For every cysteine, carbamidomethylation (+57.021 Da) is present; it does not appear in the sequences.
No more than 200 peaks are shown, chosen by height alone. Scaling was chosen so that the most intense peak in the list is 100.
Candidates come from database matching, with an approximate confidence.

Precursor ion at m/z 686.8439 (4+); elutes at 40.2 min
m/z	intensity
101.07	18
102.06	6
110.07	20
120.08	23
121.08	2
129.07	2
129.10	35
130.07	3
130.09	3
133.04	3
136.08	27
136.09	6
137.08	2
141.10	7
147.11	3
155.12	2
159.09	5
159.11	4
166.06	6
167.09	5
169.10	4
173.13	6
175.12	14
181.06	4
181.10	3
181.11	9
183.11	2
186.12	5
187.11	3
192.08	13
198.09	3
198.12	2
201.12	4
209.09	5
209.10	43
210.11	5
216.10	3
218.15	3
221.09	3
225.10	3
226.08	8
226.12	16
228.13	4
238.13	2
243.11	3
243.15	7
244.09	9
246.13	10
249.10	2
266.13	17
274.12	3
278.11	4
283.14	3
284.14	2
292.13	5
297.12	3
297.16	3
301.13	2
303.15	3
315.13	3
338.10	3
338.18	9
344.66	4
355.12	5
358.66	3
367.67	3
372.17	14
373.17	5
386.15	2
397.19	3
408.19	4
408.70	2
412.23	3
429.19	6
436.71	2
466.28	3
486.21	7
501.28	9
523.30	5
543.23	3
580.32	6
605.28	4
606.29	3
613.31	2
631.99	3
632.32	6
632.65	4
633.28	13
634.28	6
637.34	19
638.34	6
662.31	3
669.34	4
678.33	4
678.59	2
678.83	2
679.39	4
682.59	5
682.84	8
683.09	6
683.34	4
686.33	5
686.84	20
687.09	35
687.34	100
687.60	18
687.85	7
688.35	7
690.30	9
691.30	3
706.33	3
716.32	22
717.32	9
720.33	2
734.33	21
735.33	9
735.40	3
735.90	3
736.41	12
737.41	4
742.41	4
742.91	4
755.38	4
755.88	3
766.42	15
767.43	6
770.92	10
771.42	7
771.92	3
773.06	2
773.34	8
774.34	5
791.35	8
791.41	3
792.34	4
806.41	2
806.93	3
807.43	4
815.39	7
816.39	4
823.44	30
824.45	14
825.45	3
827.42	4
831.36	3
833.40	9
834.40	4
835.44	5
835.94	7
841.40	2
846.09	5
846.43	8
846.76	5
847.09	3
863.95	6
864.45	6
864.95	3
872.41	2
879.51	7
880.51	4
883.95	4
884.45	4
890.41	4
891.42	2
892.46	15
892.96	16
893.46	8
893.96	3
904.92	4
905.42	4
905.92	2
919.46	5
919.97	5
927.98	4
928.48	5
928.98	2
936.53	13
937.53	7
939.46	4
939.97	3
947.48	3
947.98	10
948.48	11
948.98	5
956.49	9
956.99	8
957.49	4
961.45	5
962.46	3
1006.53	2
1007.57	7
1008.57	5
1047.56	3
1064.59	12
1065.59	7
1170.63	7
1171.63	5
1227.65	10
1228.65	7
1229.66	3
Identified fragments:
523.30,y4
637.34,y5
736.41,y6
823.44,y7
412.23,y7^2
936.53,y8
1064.59,y9
1227.65,y10
735.40,y12^2
770.92,y13^2
835.44,y14^2
892.46,y15^2
956.49,y16^2
846.09,y22^3
209.10,b2
372.17,b3
429.19,b4
486.21,b5
633.28,b6
734.33,b7
367.67,b7^2
833.40,b8
961.45,b9
904.92,b16^2
806.41,y7-17
1047.56,y9-17
883.95,y15-17^2
947.48,y16-18^2
947.98,y16-17^2
716.32,b7-18
358.66,b7-18^2
815.39,b8-18
408.19,b8-18^2
181.11,a2
605.28,a6
706.33,a7
682.59,prec-17^4
686.84,prec^4
159.11,int(SV-28)
169.10,int(SV-18)
173.13,int(TV-28)
183.11,int(TV-18)
187.11,int(SV)
201.12,int(TV)
216.10,int(NE-28)
221.09,int(YG)
226.08,int(NE-18)
228.13,int(VQ)
243.11,int(QN)
243.15,int(NK)
244.09,int(NE)
278.11,int(YGG)
292.13,int(YQ)
297.12,int(NEA-18)
301.13,int(HY)
315.13,int(NEA)
101.07,imm(Q)
102.06,imm(E)
110.07,imm(H)
120.08,imm(F)
136.08,imm(Y)
121.08,imm(F)+i
137.08,imm(Y)+i
210.11,b2+i
373.17,b3+i
408.70,b8-18^2+i
606.29,a6+i
634.28,b6+i
638.34,y5+i
682.84,prec-17^4+i
683.09,prec-17^4+2i
683.34,prec-17^4+3i
687.09,prec^4+i
687.34,prec^4+2i
687.60,prec^4+3i
717.32,b7-18+i
735.33,b7+i
735.90,y12^2+i
737.41,y6+i
771.42,y13^2+i
771.92,y13^2+2i
816.39,b8-18+i
824.45,y7+i
825.45,y7+2i
834.40,b8+i
835.94,y14^2+i
846.43,y22^3+i
846.76,y22^3+2i
847.09,y22^3+3i
884.45,y15-17^2+i
892.96,y15^2+i
893.46,y15^2+2i
893.96,y15^2+3i
905.42,b16^2+i
905.92,b16^2+2i
937.53,y8+i
948.48,y16-17^2+i
948.98,y16-17^2+2i
956.99,y16^2+i
957.49,y16^2+2i
962.46,b9+i
1065.59,y9+i
1228.65,y10+i
1229.66,y10+2i
Plausible peptides:
1. AHYGGFTVQNEANKYQISVNKYRG	0.99
Modifications: none | Chemical formula: C122H182N36O37 | Monoisotopic mass: 2743.3467 Da | Mass error: -0.1 ppm | Explained intensity: 65% | Backbone bonds with an ion: 18 of 23 | Species: Homo sapiens | Precursor neutral mass: 2743.346 Da | Residues the ladder does not order: A1-H2, N13-K14, K21-G24

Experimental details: Source species: Homo sapiens. Sample conditions: material: plasma; extract: strong anion exchange eluate, 0.8 M NaCl, chondroitinase ABC; method: Q Exactive, HCD. The fragmentation method was HCD.